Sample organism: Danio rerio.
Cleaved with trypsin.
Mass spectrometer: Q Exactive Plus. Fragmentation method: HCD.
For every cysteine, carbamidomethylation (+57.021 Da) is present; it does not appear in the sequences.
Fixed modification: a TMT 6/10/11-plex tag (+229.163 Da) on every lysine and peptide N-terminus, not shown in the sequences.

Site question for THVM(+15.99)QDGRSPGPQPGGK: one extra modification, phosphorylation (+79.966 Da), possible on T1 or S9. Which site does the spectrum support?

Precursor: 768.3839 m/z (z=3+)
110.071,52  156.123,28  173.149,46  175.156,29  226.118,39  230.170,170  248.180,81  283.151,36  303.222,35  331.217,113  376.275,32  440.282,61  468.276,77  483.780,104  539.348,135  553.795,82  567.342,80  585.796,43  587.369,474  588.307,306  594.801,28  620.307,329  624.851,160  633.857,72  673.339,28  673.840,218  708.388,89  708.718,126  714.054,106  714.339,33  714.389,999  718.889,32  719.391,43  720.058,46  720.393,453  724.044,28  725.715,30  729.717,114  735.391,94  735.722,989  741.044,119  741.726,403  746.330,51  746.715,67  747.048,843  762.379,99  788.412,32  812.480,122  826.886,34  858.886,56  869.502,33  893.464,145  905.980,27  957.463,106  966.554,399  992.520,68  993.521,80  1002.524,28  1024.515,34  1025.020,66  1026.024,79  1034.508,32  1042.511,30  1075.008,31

The site is S9, that is, THVM(+15.99)QDGRS(+79.97)PGPQPGGK. The fragment evidence, b(1) at 331.217, y(11)++ at 673.840 and b(6) at 957.463, agrees with S9 but not with T1.

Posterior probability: 99%
Peak annotations: Imm-H = 110.071; PQ internal = 226.118; whole tag = 230.170; a(1) = 303.222; b(1) = 331.217; y(1) = 376.275; a(2) = 440.282; b(2) = 468.276; y(8)++ = 483.780; a(3) = 539.348; b(3) = 567.342; b(8)++ = 585.796; y(4) = 587.369; b(9)-H3PO4++ = 620.307; y(11)-H3PO4++ = 624.851; y(11)++ = 673.840; precursor-H3PO4+++ = 735.722; b(11)++ = 746.330; precursor-CH4SO+++ = 747.048; precursor-H2O+++ = 762.379; y(6) = 812.480; b(13)++ = 858.886; y(7) = 869.502; b(6)-CH4SO = 893.464; b(6) = 957.463; y(8) = 966.554